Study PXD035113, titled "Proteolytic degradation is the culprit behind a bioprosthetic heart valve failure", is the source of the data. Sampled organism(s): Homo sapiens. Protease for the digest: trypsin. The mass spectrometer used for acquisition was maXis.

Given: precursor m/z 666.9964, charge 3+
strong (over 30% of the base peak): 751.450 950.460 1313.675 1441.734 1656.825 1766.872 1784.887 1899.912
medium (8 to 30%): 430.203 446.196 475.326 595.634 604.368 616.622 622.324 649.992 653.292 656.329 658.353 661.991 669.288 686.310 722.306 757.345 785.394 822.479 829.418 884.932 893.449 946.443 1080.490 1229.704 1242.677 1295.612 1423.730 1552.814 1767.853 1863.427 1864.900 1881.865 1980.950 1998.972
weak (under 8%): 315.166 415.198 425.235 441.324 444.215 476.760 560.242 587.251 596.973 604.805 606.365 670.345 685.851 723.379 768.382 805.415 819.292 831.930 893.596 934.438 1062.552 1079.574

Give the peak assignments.
* 475.33 = y4
* 604.37 = y5 +E
* 822.48 = y7 +AF
* 1079.57 = y9 +QE
* 1313.68 = y11 +AY
* 1441.73 = y12 +Q
* 785.39 = y13++ +Q
* 1656.83 = y14 +S
* 1784.89 = y15 +Q
* 595.63 = y15+++
* 1899.91 = y16 +D
* 950.46 = y16++
* 686.31 = b6
* 757.35 = b7 +A
* 1062.55 = y9-NH3
* 1423.73 = y12-H2O
* 1766.87 = y15-H2O
* 1767.85 = y15-NH3
* 669.29 = b6-NH3
* 315.17 = a3
* 1998.97 = p

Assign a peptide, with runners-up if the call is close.
VDQSQQAYQEAFEISKK
Chance of being right: 99%